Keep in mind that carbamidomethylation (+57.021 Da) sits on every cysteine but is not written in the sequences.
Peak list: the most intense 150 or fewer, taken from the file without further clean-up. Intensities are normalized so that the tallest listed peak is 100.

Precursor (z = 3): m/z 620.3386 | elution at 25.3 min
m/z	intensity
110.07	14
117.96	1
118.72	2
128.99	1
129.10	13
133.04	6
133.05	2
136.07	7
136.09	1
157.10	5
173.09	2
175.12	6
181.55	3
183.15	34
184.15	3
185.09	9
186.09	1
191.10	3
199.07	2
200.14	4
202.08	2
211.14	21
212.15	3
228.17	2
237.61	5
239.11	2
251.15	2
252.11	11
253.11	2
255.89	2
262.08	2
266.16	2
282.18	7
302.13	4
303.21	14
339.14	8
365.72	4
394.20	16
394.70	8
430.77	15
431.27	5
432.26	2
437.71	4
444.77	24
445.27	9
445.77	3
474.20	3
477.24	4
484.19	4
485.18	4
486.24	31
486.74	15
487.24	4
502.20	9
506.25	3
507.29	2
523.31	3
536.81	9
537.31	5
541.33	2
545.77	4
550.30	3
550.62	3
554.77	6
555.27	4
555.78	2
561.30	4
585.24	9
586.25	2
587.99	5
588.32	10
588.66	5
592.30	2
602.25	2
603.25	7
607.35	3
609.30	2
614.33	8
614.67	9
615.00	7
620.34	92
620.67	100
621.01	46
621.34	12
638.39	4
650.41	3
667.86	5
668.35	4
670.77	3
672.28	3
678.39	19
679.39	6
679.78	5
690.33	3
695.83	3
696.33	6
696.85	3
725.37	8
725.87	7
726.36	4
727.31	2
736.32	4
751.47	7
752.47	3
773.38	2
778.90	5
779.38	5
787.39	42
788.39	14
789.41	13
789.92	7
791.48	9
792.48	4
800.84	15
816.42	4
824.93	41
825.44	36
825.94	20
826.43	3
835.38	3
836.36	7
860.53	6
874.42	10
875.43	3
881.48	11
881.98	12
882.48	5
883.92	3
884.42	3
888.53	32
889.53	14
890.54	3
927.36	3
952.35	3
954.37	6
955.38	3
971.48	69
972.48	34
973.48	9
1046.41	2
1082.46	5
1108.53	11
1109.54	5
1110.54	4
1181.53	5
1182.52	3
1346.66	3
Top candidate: PLAKDLLHPSPEEEKR [99%]
Chemical formula: C82H135N23O26
Theoretical neutral mass: 1857.9949 Da
Error: -0.5 ppm
Explained intensity: 76%
Bond coverage: 15 of 15
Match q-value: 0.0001
Protein: Small ribosomal subunit protein eS27 (RPS27, P42677)
Residues: 2-17
Protein's organism: Homo sapiens
Residues whose order the peaks leave open: none
Assigned peaks:
ion	m/z
immonium H	110.07
int PS-28	157.10
y1	175.12
a2	183.15
a2+i	184.15
int PS	185.09
int PS+i	186.09
int AK	200.14
b2	211.14
b2+i	212.15
int LH	251.15
b3	282.18
y2	303.21
y6^2	394.20
y6^2+i	394.70
y3	432.26
y7^2	437.71
b8^2	444.77
b8^2+i	445.27
y8-18^2	477.24
y8^2	486.24
y8^2+i	486.74
y8^2+2i	487.24
b5-18	507.29
b10^2	536.81
b10^2+i	537.31
y9-18^2	545.77
y9^2	554.77
y9^2+i	555.27
y9^2+2i	555.78
y4	561.30
y15^3	587.99
y15^3+i	588.32
y15^3+2i	588.66
prec-18^3	614.33
prec-18^3+i	614.67
prec-18^3+2i	615.00
prec^3	620.34
prec^3+i	620.67
prec^3+2i	621.01
prec^3+3i	621.34
b6	638.39
y11^2	667.86
y5	690.33
y12^2	725.37
y12^2+i	725.87
b7	751.47
b7+i	752.47
b14^2	778.90
y6	787.39
y6+i	788.39
y13^2	789.41
y13^2+i	789.92
y14-17^2	816.42
y14^2	824.93
y14^2+i	825.44
y14^2+2i	825.94
y14^2+3i	826.43
a8	860.53
y7	874.42
y7+i	875.43
y15^2	881.48
y15^2+i	881.98
y15^2+2i	882.48
b8	888.53
b8+i	889.53
y8	971.48
y8+i	972.48
y8+2i	973.48
y9	1108.53
y9+i	1109.54
y9+2i	1110.54

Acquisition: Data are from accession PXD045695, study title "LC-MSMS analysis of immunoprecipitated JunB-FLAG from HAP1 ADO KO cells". The analysed material came from Homo sapiens. Sample details: strain: HAP1; material: cells; genotype: ADO knockout, transfected with JUNB-FLAG plasmid; health: chronic myelogenous leukemia derived cell line; treatment: non-targeting control siRNA; dose: 25 nM siRNA; medium: IMDM; extract: JUNB-FLAG immunoprecipitation (Flag-Trap), Arg-C digest. Data were collected with HCD fragmentation on Orbitrap Eclipse.